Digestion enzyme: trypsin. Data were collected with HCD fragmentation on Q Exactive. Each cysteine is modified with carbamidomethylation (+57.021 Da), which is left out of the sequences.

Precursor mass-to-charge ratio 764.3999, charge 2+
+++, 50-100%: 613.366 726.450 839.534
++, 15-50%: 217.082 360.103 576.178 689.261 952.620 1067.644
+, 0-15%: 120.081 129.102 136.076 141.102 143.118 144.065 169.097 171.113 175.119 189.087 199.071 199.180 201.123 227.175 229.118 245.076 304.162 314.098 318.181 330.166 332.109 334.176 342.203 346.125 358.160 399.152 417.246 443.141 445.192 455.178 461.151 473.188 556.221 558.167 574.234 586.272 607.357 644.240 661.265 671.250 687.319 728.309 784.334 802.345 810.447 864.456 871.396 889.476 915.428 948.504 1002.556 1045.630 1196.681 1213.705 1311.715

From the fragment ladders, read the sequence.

Neutral mass 1526.785 Da (precursor m/z 764.3999, 2+).

Reading the y ions from the C-terminus, with water plus a proton (19.018) as the start:
y1 175.119: +156.101 = R
y2 304.162: +129.043 = E
y3 417.246: +113.084 = L/I
y5 613.366: +196.120 = a gap (could be P + V, in either order)
y6 726.450: +113.084 = L/I
y7 839.534: +113.084 = L/I
y8 952.620: +113.086 = L/I
y9 1067.644: +115.024 = D
y10 1196.681: +129.037 = E
y11 1311.715: +115.034 = D
Interval from the last y ion to the full peptide (MH+): 216.08 = a gap (could be D + T, or E + S, in either order)

Beginning at a proton (1.007), read the b ions from the N-terminus:
b2 217.082: +216.075 = a gap (could be D + T, or E + S, in either order)
b3 332.109: +115.027 = D
b4 461.151: +129.042 = E
b5 576.178: +115.027 = D
b6 689.261: +113.083 = L/I
b7 802.345: +113.084 = L/I
b8 915.428: +113.083 = L/I

These steps get as far as [gap 216.075]DEDLLL[gap 196.120]LER, leaving the gaps open. I and L are not distinguished.

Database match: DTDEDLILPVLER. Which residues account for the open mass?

DT weighs 216.075, for the gap of 216.075.
PV weighs 196.121, for the gap of 196.120.
The peptide's calculated mass is 1526.783 Da.

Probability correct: 99%
Explained peaks:
y1	175.119
a2	189.087
b2-H2O	199.071
int(LI-CO)	199.180
int(DL-CO)	201.123
b2	217.082
int(LI)	227.175
int(DL)	229.118
int(DE)	245.076
y2	304.162
b3-H2O	314.098
b3	332.109
int(DLI)	342.203
int(TDE)	346.125
int(EDL)	358.160
int(DED)	360.103
y3	417.246
b4-H2O	443.141
b4	461.151
int(DEDL)	473.188
b5-H2O	558.167
b5	576.178
y5	613.366
a6	661.265
b6-H2O	671.250
b6	689.261
y6	726.450
b7-H2O	784.334
b7	802.345
y7	839.534
b8	915.428
y8	952.620
y9	1067.644
y10	1196.681
y11	1311.715